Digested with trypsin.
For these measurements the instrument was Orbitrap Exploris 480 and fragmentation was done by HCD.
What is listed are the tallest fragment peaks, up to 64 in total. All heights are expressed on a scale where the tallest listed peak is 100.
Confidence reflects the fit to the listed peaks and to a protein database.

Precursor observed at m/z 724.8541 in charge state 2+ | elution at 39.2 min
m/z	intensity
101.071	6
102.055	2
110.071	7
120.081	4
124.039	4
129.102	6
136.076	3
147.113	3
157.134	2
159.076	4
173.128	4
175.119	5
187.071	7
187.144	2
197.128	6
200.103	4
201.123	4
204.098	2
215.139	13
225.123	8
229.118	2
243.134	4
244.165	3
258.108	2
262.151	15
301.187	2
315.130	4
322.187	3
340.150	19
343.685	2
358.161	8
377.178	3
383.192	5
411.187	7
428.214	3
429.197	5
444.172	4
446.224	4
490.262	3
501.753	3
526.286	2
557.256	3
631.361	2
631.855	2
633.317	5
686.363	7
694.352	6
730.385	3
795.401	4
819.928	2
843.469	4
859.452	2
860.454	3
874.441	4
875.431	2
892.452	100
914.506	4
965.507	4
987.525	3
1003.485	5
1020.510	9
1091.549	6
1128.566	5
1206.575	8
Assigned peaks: 175.119: y1, 262.151: y2, 377.178: y3, 490.262: y4, 694.352: y6, 795.401: y7, 892.452: y8, 1020.510: y9, 1091.549: y10, 1206.575: y11, 243.134: b2, 358.161: b3, 429.197: b4, 557.256: b5, 874.441: y8-H2O, 875.431: y8-NH3, 1003.485: y9-NH3, 501.753: y9-H2O^2+, 225.123: b2-H2O, 340.150: b3-H2O, 411.187: b4-H2O, 102.055: a1, 215.139: a2, 159.076: int(TG), 187.071: int(DA), 200.103: int(AQ), 201.123: int(LD-CO), 229.118: int(LD), 315.130: int(DAQ), 428.214: int(LDAQ), 101.071: imm. Q, 120.081: imm. F
Candidate peptides:
1. ELDAQPTGFLDSR (confidence 99%)
Modified residues: none
Chemical formula: C62H97N17O23
Precursor mass error: -0.5 ppm
Matched intensity: 71%
Cleavages seen: 10 of 12
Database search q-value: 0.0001
Observed mass: 1447.694 Da
Order not fixed by the main ion series: E1-L2, G8-F9